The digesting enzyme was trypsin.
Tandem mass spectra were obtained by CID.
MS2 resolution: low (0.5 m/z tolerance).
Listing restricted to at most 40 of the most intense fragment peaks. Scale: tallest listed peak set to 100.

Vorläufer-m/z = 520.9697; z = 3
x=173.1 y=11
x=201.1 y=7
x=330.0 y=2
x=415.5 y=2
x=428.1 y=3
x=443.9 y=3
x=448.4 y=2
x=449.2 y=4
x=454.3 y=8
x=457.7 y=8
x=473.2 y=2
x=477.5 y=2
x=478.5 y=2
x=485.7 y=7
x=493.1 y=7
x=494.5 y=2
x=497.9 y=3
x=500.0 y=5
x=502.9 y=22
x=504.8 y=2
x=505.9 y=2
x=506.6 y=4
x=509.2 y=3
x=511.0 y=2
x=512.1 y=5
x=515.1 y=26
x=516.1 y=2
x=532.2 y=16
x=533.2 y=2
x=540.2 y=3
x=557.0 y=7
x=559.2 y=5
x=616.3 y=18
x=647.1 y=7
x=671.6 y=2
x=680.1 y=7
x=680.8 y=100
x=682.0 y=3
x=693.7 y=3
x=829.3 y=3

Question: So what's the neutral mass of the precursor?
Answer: 1559.887 Da, obtained as 3 × (m/z − 1.00728).

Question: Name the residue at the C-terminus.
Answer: Arginine [R].

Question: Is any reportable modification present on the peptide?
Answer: Reportable modification: yes; a TMT 6/10/11-plex tag on K6.

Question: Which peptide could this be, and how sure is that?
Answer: TVENIK[TMT6plex]DPLFR
Posterior probability: 0.99
Alternative assignments: nothing close

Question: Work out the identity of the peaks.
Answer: y4 = 532.2, y5 +D = 647.1, y6++ +K[TMT6plex] = 502.9, y7++ +I = 559.2, y8++ +N = 616.3, y9++ +E = 680.8, y9+++ = 454.3, b2 +TV = 201.1, b3 +E = 330.0, b4 +N = 443.9, b5 +I = 557.0, b6++ +K[TMT6plex] = 457.7, b10++ = 693.7, a2 = 173.1, y4 iso1 = 533.2